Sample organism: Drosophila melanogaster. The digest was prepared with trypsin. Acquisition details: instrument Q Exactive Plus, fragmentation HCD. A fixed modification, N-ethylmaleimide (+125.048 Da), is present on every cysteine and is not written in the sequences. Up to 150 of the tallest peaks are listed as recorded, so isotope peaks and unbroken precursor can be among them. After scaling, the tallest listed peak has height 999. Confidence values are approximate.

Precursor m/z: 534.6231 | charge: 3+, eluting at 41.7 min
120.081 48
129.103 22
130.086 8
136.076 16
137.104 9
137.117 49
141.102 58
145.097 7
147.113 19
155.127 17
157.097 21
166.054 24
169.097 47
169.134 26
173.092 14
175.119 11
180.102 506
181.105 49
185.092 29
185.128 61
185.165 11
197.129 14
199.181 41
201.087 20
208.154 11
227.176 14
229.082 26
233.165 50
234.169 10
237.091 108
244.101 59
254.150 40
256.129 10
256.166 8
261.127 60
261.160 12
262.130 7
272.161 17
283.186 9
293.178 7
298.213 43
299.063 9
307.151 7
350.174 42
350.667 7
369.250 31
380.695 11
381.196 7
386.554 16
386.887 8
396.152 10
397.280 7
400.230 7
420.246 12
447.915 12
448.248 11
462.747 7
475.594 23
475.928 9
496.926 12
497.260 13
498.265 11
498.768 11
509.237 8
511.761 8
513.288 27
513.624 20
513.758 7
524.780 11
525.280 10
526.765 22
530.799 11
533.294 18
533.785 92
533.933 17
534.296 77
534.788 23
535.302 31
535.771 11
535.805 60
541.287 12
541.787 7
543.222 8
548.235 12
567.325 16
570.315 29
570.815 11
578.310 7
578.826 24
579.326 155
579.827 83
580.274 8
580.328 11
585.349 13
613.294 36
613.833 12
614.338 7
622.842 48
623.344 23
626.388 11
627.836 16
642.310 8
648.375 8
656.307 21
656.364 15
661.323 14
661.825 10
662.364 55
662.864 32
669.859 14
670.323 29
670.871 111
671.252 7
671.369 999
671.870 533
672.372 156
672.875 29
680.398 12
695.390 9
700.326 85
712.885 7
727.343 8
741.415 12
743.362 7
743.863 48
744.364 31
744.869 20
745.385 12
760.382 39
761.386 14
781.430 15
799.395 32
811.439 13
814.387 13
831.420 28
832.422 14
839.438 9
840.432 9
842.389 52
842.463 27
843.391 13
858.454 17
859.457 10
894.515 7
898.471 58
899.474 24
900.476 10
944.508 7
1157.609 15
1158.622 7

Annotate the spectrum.
imm Y: 136.076
y1: 185.128
b2-CH4SO: 197.129
b2: 261.127
b2 isotope: 262.130
y4++: 293.178
y12+++: 447.915
y12+++ isotope: 448.248
y13+++: 496.926
y13+++ isotope: 497.260
parent-CH4SO+++: 513.288
parent-CH4SO+++ isotope: 513.624
y9++: 530.799
y10++: 579.326
y10++ isotope: 579.827
y10++ 2nd isotope: 580.328
y4: 585.349
y11-H2O++: 613.833
y11-H2O++ isotope: 614.338
y11++: 622.842
y11++ isotope: 623.344
b7: 656.307
y12-H2O++: 662.364
y12-H2O++ isotope: 662.864
y12++: 671.369
y12++ isotope: 671.870
y12++ 2nd isotope: 672.372
y12++ 3rd isotope: 672.875

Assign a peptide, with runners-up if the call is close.
* IM[Oxidation]PSPGGYVVPHR[Label:13C(6)15N(4)]R[Label:13C(6)15N(4)] [99%]